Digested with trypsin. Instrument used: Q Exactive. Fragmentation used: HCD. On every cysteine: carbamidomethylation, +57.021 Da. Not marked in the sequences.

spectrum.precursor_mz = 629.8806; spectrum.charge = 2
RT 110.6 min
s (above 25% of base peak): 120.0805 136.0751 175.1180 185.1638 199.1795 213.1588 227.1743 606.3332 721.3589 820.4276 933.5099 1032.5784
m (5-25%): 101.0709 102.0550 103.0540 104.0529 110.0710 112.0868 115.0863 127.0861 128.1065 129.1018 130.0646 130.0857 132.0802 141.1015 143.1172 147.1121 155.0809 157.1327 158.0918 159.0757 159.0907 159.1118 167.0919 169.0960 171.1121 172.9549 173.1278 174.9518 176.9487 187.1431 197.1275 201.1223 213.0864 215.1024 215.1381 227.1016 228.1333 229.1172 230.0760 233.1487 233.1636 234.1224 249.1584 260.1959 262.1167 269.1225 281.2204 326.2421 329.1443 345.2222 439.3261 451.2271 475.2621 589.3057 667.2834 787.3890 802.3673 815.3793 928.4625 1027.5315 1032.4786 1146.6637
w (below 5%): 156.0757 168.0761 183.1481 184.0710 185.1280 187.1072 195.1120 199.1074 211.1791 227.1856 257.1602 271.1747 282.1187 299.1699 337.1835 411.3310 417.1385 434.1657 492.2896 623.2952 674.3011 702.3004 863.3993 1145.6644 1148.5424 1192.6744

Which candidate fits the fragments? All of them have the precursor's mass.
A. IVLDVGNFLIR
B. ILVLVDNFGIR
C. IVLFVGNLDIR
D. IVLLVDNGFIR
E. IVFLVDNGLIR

Answer B: ILVLVDNFGIR. Per candidate, the matched b and y ions number 5 for A, 12 for B, 5 for C, 10 for D and 3 for E.

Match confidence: 99%
Identified fragments:
* 227.1743 = b2
* 199.1795 = a2
* 120.0805 = imm(F)
* 820.4276 = y7
* 1032.5784 = y9
* 933.5099 = y8
* 185.1638 = int LV-CO
* 175.1180 = y1
* 721.3589 = y6
* 606.3332 = y5
* 213.1588 = int LV
* 326.2421 = b3
* 143.1172 = int GI-CO
* 158.0918 = y1-NH3
* 439.3261 = b4
* 230.0760 = int DN
* 171.1121 = int GI
* 262.1167 = int NF
* 234.1224 = int NF-CO
* 345.2222 = y3
* 112.0868 = imm(R-NH3)
* 215.1024 = int VD
* 589.3057 = y5-NH3
* 329.1443 = int VDN
* 1146.6637 = y10 13C
* 475.2621 = y4-NH3
* 187.1072 = int VD-CO
* 1145.6644 = y10
* 411.3310 = a4
* 492.2896 = y4
* 271.1747 = y2-NH3
* 434.1657 = int DNFG